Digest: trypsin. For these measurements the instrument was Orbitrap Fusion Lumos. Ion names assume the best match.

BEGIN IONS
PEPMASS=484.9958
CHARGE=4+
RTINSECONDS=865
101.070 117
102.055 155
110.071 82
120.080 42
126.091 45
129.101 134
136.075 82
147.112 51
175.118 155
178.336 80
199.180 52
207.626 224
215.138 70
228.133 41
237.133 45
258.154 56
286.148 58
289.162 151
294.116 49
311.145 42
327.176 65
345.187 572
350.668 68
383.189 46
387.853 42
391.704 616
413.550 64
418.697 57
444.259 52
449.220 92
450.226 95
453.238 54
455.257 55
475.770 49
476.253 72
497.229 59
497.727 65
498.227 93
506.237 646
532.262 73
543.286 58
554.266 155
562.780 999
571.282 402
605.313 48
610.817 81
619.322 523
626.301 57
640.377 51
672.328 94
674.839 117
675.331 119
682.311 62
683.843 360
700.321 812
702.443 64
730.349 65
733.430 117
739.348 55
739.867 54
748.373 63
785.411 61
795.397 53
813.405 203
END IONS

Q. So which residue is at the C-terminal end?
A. That is arginine (R).

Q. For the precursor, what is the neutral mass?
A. It comes to 1935.954 Da, via (m/z − 1.00728) × 4.

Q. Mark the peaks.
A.
m/z 175.118: y1 +R
m/z 289.162: y2 +N
m/z 391.704: y6^2
m/z 449.220: y7^2 +D
m/z 506.237: y8^2 +N
m/z 562.780: y9^2 +L
m/z 619.322: y10^2 +L
m/z 683.843: y11^2 +E
m/z 748.373: y12^2 +E
m/z 258.154: b2 +RT
m/z 345.187: b3 +S
m/z 571.282: b5 +PE
m/z 286.148: b5^2
m/z 700.321: b6 +E
m/z 350.668: b6^2
m/z 813.405: b7 +L
m/z 383.189: y6-NH3^2
m/z 497.229: y8-H2O^2
m/z 497.727: y8-NH3^2
m/z 674.839: y11-H2O^2
m/z 675.331: y11-NH3^2
m/z 327.176: b3-H2O
m/z 682.311: b6-H2O
m/z 795.397: b7-H2O
m/z 543.286: a5
m/z 672.328: a6
m/z 785.411: a7
m/z 228.133: internal LN
m/z 102.055: imm E
m/z 110.071: imm H

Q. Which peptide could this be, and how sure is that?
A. RTSPEELLNDHARENR - 99%

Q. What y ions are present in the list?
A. y1, y2, y6, y7, y8, y9, y10, y11 and y12.

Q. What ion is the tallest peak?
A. At m/z 562.780: y9^2, corresponding to the last 9 residues (LNDHARENR), charge 2+.

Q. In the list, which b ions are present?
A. b2, b3, b5, b6 and b7.

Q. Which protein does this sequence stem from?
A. Sperm protein associated with the nucleus on the X chromosome A (SPANXA1, Q9NS26), residues 61 to 76; it is shared, with other genes numbering 1.